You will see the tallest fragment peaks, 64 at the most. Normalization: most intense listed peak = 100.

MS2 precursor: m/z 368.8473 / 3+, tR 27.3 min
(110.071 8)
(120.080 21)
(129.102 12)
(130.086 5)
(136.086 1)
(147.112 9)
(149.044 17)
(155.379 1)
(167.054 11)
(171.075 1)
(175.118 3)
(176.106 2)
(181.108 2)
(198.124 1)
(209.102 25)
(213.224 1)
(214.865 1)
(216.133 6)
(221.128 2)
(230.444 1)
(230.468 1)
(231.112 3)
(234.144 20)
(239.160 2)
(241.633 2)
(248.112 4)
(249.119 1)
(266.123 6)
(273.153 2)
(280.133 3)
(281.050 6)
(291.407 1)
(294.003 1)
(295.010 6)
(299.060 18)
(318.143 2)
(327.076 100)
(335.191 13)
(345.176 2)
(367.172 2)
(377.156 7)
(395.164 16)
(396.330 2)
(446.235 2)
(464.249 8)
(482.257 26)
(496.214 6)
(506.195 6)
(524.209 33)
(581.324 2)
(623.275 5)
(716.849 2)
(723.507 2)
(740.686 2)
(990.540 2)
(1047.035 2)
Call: HAGEEVFTSK
ID confidence: 99%
Modified residues: none; Species: Homo sapiens; Observed mass: 1103.520 Da; Order taken from the database: H1-A2
Fragment matches:
110.07  imm H
120.08  imm F
129.10  y1-H2O
130.09  y1-NH3
147.11  y1
181.11  a2
209.10  b2
216.13  y2-H2O
234.14  y2
241.63  y4²⁺
248.11  b3-H2O
266.12  b3
335.19  y3
367.17  a4
377.16  b4-H2O
395.16  b4
464.25  y4-H2O
482.26  y4
496.21  a5
506.20  b5-H2O
524.21  b5
581.32  y5
623.28  b6

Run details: Sample source (organism): Homo sapiens. enzyme=trypsin. Fragmented by HCD.